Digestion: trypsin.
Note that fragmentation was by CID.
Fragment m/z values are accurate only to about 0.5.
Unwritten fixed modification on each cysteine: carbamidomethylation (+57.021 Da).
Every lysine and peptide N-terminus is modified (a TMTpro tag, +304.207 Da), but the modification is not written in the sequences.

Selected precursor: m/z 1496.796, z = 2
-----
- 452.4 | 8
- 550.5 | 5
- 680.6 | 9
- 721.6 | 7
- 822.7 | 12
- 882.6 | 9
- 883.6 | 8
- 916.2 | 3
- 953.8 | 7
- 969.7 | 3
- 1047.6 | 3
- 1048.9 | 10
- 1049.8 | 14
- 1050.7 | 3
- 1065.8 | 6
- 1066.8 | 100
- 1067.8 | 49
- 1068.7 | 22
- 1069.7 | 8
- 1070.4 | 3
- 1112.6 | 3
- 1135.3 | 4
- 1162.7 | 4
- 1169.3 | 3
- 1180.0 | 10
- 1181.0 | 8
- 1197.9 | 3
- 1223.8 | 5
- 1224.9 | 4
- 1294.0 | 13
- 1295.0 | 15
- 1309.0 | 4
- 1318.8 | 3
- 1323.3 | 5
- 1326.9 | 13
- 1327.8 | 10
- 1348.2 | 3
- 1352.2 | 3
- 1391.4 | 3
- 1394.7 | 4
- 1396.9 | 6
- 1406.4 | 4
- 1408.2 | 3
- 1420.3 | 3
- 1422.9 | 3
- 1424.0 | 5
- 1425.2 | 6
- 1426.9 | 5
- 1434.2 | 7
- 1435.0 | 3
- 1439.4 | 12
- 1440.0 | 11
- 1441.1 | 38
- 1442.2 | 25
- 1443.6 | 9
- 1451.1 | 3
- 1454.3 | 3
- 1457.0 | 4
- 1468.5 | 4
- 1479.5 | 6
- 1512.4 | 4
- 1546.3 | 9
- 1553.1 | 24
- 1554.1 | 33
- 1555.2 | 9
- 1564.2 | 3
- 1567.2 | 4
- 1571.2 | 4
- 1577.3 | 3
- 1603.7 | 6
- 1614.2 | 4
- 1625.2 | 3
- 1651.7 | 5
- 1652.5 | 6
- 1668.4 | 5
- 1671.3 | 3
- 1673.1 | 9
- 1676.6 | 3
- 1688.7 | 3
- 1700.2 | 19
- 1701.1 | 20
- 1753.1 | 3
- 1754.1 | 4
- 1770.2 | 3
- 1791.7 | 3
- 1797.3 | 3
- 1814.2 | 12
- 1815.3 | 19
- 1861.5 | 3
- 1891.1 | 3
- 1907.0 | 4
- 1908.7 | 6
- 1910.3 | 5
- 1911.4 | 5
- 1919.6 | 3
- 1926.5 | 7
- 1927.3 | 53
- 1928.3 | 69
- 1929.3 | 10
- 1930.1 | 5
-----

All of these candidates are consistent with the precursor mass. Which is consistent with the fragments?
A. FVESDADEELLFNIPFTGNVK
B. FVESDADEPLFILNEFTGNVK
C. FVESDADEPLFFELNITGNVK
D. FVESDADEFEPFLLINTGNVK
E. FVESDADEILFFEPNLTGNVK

The answer is A.

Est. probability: 0.99
Fragment ions:
1066.8  y7
1928.3  b14 isotope
1927.3  b14
1067.8  y7 isotope
1441.1  y10
1554.1  y11
1442.2  y10 isotope
1553.1  b11
1701.1  b12 isotope
1700.2  b12
1049.8  y7-NH3
1326.9  b9
1294.0  y9
1814.2  b13
822.7  y5
1440.0  b10
1180.0  y8
1327.8  b9 isotope
1048.9  y7-H2O
1555.2  y11 isotope
882.6  b5
680.6  b3
1181.0  y8 isotope
953.8  b6
721.6  y4
1424.0  y10-NH3
1910.3  b14-NH3
1911.4  b14-NH3 isotope
550.5  y2
969.7  y6
1197.9  b8